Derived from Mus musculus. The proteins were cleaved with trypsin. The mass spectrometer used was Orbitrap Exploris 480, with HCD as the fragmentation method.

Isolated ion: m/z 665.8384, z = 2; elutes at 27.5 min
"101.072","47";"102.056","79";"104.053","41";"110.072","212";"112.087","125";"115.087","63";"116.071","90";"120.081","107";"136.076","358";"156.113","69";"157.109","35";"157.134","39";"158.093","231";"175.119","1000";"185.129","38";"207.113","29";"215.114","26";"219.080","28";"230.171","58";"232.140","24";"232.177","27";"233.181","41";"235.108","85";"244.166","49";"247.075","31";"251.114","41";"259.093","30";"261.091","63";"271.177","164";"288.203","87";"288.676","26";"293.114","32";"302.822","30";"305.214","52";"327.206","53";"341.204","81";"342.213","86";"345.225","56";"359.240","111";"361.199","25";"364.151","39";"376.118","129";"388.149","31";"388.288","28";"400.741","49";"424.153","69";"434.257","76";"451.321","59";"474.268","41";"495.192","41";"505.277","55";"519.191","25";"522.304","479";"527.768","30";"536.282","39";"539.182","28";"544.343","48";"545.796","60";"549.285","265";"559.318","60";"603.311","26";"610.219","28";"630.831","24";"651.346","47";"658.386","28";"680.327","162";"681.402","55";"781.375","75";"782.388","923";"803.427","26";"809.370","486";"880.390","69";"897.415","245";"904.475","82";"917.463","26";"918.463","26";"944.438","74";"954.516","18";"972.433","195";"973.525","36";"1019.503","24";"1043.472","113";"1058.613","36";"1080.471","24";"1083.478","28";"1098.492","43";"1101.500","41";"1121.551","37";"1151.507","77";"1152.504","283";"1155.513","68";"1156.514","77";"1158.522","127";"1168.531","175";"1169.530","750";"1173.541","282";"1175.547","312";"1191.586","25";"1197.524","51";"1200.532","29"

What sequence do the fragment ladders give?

The precursor ion (m/z 665.8384, charge 2+) has a neutral mass of 1329.662 Da.

y series, read from the C-terminus, beginning at water plus a proton (19.018):
y1 175.119: +156.101 = R
y2 288.203: +113.084 = L/I
y3 359.240: +71.037 = A
y4 522.304: +163.064 = Y
y5 651.346: +129.042 = E
y6 782.388: +131.042 = M
y7 897.415: +115.027 = D
Last y -> MH+ (whole peptide): 433.25 = E with the terminal +304.21

The b ions, taken from the N-terminus, build up from a proton (1.007):
b1 434.257: +433.250 = E with the terminal +304.21
b2 549.285: +115.028 = D
b3 680.327: +131.042 = M
b4 809.370: +129.043 = E
b5 972.433: +163.063 = Y
b6 1043.472: +71.039 = A
From the last b ion up to MH+ less water: 269.19 = a gap (could be L/I + R, in either order)

We match the spectrum to [TMTpro]-EDMEYALR, calculated mass 1329.656 Da. Telling L from I takes more than these masses.

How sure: 99%
Matched peaks: 175.12 = y1, 782.39 = y6, 809.37 = b4, 522.30 = y4, 136.08 = Imm-Y, 549.29 = b2, 897.42 = y7, 158.09 = y1-NH3, 972.43 = b5, 271.18 = y2-NH3, 680.33 = b3, 376.12 = internal DME, 112.09 = Imm-R-NH3, 1043.47 = b6, 359.24 = y3, 288.20 = y2, 342.21 = y3-NH3, 235.11 = internal YA, 102.06 = Imm-E, 434.26 = b1, 781.38 = a4, 944.44 = a5, 424.15 = internal MEY, 880.39 = y7-NH3, 261.09 = internal ME, 505.28 = y4-NH3, 305.21 = whole tag, 651.35 = y5, 495.19 = internal MEYA, 104.05 = Imm-M, 364.15 = internal EYA, 157.13 = internal AL-CO, 185.13 = internal AL, 157.11 = y1-H2O, 293.11 = internal EY, 247.08 = internal DM, 207.11 = internal YA-CO, 539.18 = internal DMEY, 219.08 = internal DM-CO